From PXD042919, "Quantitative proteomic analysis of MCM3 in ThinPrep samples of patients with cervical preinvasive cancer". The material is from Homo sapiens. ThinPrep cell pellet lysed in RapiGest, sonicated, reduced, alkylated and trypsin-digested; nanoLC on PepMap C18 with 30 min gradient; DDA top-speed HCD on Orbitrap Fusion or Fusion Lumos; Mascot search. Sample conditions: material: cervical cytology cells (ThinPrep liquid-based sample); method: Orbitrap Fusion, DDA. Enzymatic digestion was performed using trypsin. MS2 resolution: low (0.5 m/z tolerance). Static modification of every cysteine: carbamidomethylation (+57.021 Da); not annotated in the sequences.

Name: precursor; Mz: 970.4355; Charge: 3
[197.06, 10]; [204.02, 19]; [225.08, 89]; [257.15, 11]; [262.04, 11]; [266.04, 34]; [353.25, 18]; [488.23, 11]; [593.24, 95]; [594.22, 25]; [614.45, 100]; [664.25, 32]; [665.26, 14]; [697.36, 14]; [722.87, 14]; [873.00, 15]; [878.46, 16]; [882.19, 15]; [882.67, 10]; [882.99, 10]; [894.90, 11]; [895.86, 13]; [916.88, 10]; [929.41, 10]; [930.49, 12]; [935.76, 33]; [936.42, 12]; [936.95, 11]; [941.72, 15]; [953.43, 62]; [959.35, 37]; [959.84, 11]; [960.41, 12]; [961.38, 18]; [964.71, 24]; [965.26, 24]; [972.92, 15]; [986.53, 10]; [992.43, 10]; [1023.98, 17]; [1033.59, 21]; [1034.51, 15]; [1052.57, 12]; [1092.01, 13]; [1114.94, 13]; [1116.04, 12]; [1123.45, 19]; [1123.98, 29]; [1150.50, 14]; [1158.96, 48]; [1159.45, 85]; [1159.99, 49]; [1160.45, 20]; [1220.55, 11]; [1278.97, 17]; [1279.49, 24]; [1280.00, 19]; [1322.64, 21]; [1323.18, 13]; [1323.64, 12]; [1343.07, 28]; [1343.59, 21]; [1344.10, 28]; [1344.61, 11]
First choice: SHKSYSCQVTHEGSTVEKTVAPTECS
Probability correct: 90%
Formula: C119H189N35O46S2
Monoisotopic mass: 2908.2967 Da
Backbone bonds with an ion: 12 of 25
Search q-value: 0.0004
Protein match: Immunoglobulin lambda constant 3 (IGLC3, P0DOY3)
Position in protein: 81-106
Protein's organism: Homo sapiens
Residues whose order the peaks leave open: S4-V9, T10-E12, G13-T15, K18-V20, P22-E24
Identified fragments:
[197.06, 10] = a2; [204.02, 19] = unassigned; [225.08, 89] = b2; [257.15, 11] = unassigned; [262.04, 11] = unassigned; [266.04, 34] = y2; [353.25, 18] = b3; [488.23, 11] = unassigned; [593.24, 95] = y5; [594.22, 25] = y5 isotope; [614.45, 100] = unassigned; [664.25, 32] = y6; [665.26, 14] = y6 isotope; [697.36, 14] = unassigned; [722.87, 14] = b12(2+); [873.00, 15] = unassigned; [878.46, 16] = unassigned; [882.19, 15] = b24(3+); [882.67, 10] = unassigned; [882.99, 10] = unassigned; [894.90, 11] = b16(2+); [895.86, 13] = y24(3+); [916.88, 10] = y17(2+); [929.41, 10] = unassigned; [930.49, 12] = unassigned; [935.76, 33] = b25(3+); [936.42, 12] = unassigned; [936.95, 11] = unassigned; [941.72, 15] = y25(3+); [953.43, 62] = unassigned; [959.35, 37] = b17(2+); [959.84, 11] = unassigned; [960.41, 12] = unassigned; [961.38, 18] = b8-17; [964.71, 24] = p-18(3+); [965.26, 24] = unassigned; [972.92, 15] = unassigned; [986.53, 10] = unassigned; [992.43, 10] = y9; [1023.98, 17] = unassigned; [1033.59, 21] = unassigned; [1034.51, 15] = unassigned; [1052.57, 12] = unassigned; [1092.01, 13] = unassigned; [1114.94, 13] = unassigned; [1116.04, 12] = unassigned; [1123.45, 19] = unassigned; [1123.98, 29] = b20(2+); [1150.50, 14] = unassigned; [1158.96, 48] = unassigned; [1159.45, 85] = b21(2+); [1159.99, 49] = unassigned; [1160.45, 20] = unassigned; [1220.55, 11] = y11; [1278.97, 17] = unassigned; [1279.49, 24] = y23(2+); [1280.00, 19] = unassigned; [1322.64, 21] = b24(2+); [1323.18, 13] = unassigned; [1323.64, 12] = unassigned; [1343.07, 28] = y24(2+); [1343.59, 21] = unassigned; [1344.10, 28] = unassigned; [1344.61, 11] = unassigned